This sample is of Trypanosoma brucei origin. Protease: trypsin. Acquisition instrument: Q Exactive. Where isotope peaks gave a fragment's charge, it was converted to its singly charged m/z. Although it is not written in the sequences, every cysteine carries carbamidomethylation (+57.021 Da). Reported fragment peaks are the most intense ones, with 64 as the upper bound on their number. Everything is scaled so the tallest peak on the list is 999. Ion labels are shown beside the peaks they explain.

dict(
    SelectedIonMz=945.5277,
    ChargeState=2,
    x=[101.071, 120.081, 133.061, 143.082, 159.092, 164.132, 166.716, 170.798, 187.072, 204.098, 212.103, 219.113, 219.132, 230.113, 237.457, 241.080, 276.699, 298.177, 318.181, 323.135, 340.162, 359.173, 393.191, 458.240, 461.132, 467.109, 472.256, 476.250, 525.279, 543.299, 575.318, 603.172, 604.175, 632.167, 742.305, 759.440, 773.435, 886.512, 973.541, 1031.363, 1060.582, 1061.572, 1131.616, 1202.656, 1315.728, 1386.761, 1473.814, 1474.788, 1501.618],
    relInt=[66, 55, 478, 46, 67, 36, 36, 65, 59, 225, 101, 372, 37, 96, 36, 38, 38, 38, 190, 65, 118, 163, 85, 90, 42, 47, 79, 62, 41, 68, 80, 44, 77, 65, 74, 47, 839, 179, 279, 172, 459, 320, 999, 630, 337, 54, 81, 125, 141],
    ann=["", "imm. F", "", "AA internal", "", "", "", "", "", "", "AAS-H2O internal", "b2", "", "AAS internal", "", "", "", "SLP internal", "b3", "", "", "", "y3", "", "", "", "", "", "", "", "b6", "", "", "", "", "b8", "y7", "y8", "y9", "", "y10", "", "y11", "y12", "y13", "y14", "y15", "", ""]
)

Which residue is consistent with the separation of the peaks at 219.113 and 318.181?
For a gap of 99.068, the match is valine (V), with residue mass 99.068.

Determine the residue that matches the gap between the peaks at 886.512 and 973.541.
The observed gap, 87.029, agrees with the residue mass of serine (S), 87.032.

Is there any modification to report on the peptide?
Nope.

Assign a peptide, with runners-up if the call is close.
FAVVSALAASSLPALVMSR, 0.99

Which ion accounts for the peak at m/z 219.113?
m/z 219.113: b2, the first 2 residues (FA), charge 1+.

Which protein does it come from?
Large ribosomal subunit protein uL4 (RPL4, P49669), residues 121 to 139.

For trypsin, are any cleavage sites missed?
Missed sites: 0.

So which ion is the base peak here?
m/z 1131.616: y11, the last 11 residues (ASSLPALVMSR), charge 1+.